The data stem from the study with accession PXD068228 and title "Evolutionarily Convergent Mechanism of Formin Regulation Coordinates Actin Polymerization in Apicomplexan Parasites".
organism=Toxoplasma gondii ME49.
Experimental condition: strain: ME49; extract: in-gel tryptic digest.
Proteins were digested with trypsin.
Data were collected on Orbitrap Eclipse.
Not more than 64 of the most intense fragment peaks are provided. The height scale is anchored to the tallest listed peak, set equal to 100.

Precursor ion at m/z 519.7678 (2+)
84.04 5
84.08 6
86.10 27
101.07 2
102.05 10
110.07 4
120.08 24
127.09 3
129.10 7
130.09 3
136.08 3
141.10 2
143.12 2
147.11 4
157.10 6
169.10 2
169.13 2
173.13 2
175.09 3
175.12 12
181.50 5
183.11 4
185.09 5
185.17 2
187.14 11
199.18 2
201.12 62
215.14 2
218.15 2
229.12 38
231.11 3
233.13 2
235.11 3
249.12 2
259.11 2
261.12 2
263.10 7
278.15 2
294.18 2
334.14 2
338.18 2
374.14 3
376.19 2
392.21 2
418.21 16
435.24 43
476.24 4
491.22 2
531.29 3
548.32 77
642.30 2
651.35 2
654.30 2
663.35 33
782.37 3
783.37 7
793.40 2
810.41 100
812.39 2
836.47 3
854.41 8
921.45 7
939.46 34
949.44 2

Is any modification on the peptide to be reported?
No modification to report.

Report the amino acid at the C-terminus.
That is arginine (R).

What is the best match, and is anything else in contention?
VEFDLPYR [99%]

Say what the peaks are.
175.12  y1
338.18  y2
435.24  y3
548.32  y4
663.35  y5
810.41  y6
939.46  y7
229.12  b2
376.19  b3
418.21  y3-NH3
531.29  y4-NH3
793.40  y6-NH3
921.45  y7-H2O
201.12  a2
233.13  int PY-CO
235.11  int FD-CO
261.12  int PY
263.10  int FD
84.04  E-H2O immonium
86.10  L/I immonium
102.05  E immonium
120.08  F immonium
136.08  Y immonium

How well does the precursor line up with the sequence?
The calculated m/z equals 519.7664; accordingly, the error equals +2.7 ppm.

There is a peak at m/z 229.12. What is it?
m/z: 229.12 | Ion: b2 | Description: the first 2 residues (VE), charge 1+

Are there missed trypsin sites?
Zero missed sites.

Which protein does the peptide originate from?
FACT complex subunit (FACT140, A0A125YHC4), residues 954 to 961.